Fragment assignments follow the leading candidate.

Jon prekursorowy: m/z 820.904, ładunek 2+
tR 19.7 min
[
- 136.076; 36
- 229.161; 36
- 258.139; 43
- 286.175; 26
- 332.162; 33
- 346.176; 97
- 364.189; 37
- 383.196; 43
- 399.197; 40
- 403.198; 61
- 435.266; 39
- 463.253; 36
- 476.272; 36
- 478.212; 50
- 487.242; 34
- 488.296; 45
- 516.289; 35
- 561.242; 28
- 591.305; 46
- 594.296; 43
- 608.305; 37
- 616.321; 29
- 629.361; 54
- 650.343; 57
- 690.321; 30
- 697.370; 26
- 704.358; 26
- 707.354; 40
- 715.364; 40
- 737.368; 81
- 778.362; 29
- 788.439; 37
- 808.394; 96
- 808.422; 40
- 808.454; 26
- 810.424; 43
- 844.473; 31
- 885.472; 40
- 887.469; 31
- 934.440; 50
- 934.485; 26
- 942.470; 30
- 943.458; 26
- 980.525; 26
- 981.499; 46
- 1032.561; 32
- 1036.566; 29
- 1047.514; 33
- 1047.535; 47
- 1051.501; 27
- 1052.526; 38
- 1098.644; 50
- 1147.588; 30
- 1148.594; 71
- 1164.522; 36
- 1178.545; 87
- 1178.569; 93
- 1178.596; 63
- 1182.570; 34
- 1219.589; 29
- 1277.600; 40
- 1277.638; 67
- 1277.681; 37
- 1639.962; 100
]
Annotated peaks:
478.212  y4
591.305  y5 +L
934.440  y8 +DDL
1047.514  y9 +L
1178.569  y10 +M
1277.638  y11 +V
364.189  b3 +YSL
463.253  b4 +V
594.296  b5 +M
346.176  b3-H2O
136.076  immonium Y
Proposed peptides: {"YSLVMLDDLLSEDK": "90%"}
Elemental formula: C72H117N15O26S | Monoisotopic mass: 1639.8015 Da | Share of listed intensity explained: 21% | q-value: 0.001 | Taxon: Strongyloides stercoralis | Order not shown by the fragments: Y1-L3, D7-L9, S11-K14

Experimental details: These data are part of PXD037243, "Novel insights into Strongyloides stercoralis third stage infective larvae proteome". Sampled organism(s): Strongyloides stercoralis. The proteins were cleaved with trypsin. What were the spectra measured on? TripleTOF 5600.